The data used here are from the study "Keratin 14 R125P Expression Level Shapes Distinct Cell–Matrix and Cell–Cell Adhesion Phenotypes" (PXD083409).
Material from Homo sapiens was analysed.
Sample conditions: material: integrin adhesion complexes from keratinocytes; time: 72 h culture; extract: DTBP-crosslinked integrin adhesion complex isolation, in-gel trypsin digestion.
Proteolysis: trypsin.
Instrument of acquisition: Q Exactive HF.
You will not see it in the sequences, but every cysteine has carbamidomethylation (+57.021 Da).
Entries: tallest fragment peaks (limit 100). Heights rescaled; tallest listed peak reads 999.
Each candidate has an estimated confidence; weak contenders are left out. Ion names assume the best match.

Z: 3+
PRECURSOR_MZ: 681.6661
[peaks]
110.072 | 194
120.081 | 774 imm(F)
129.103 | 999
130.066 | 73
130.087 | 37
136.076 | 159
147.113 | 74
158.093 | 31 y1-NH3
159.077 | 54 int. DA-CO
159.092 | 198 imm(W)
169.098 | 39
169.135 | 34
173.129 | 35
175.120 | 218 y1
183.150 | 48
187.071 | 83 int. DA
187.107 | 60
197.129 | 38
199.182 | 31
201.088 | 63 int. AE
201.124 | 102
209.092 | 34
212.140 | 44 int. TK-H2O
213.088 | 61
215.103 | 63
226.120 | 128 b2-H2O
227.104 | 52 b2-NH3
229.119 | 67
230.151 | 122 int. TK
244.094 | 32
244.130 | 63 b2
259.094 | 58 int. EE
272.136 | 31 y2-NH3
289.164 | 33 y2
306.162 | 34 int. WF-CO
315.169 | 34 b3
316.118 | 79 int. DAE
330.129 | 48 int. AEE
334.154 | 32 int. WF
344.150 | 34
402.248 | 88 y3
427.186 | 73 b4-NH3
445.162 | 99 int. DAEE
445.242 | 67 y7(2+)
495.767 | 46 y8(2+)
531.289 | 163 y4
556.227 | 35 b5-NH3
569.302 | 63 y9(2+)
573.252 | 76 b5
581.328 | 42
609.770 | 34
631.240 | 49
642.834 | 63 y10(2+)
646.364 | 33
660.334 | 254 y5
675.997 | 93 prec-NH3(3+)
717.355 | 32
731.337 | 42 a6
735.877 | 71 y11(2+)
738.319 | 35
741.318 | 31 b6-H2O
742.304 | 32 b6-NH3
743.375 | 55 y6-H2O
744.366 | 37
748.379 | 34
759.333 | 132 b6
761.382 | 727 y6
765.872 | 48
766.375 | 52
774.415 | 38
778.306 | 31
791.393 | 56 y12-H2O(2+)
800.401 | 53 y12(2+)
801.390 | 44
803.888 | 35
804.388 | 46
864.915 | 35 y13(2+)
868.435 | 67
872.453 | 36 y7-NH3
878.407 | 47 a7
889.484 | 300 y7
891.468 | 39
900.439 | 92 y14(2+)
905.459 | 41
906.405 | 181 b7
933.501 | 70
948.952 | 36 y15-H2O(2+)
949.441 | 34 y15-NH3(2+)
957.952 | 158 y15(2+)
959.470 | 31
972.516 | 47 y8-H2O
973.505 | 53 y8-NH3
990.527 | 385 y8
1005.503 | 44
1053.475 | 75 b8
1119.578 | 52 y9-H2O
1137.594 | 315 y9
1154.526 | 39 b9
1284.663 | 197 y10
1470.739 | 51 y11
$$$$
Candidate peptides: {"KDAEEWFFTKTEELNR": "99%"}
PTMs: none | Formula: C92H135N23O30 | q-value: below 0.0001 | From protein: Keratin, type I cytoskeletal 14 (KRT14, P02533) | Position in protein: 300-315